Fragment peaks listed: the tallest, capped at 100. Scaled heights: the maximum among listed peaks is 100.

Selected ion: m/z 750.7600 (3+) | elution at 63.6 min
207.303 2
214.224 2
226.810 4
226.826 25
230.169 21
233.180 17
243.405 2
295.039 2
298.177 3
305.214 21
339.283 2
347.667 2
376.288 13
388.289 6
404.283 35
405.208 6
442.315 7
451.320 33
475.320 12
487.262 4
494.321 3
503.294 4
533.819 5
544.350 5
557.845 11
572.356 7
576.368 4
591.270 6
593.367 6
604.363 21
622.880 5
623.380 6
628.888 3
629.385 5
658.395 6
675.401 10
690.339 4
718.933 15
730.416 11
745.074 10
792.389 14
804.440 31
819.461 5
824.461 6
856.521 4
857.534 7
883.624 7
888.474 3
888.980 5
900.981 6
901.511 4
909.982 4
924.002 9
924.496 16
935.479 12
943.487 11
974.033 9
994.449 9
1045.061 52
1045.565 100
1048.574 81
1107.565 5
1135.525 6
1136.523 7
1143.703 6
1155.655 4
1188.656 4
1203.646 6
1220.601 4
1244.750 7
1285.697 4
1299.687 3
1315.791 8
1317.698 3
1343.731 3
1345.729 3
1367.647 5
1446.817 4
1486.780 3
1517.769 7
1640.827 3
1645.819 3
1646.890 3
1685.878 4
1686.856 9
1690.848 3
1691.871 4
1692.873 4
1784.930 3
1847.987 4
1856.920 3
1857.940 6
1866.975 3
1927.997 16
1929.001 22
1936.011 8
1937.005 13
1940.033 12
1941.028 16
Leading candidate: (tmtpro)-VAEAEMATMEK(tmtpro)K(tmtpro)
Confidence: almost certain
Could also be: -
Modifications: a TMTpro tag on the N-terminus, a TMTpro tag on K11 and a TMTpro tag on K12
Elemental formula: C79[13C]21H171N17[15N]6O29S2
Calculated monoisotopic mass: 2249.2581 Da
Precursor error: +0.0 ppm
Bond coverage: 10 of 11
Neutral mass: 2249.258 Da
Residues whose order the peaks leave open: M9-E10
Identified fragments: 451.320 -> y1 +K(tmtpro); 883.624 -> y2 +K(tmtpro); 442.315 -> y2++; 1143.703 -> y4 +ME; 572.356 -> y4++; 1244.750 -> y5 +T; 622.880 -> y5++; 1315.791 -> y6 +A; 658.395 -> y6++; 1446.817 -> y7 +M; 888.474 -> y10++ +EAE; 924.002 -> y11++ +A; 404.283 -> b1 +(tmtpro)-V; 475.320 -> b2 +A; 604.363 -> b3 +E; 675.401 -> b4 +A; 804.440 -> b5 +E; 935.479 -> b6 +M; 1107.565 -> b8 +AT; 1367.647 -> b10 +ME; 1220.601 -> b9-H2O; 376.288 -> a1; 576.368 -> a3; 305.214 -> whole tag; 623.380 -> y5++ 13C; 888.980 -> y10++ 13C; 924.496 -> y11++ 13C
Likely co-fragmented peptide: (tmtpro)-LRELGIQAASDTVGETER (3+), giving 405.208 -> y3; 591.270 -> y5; 690.339 -> y6; 1135.525 -> y11

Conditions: Digest: trypsin. The instrument used was Orbitrap Fusion Lumos.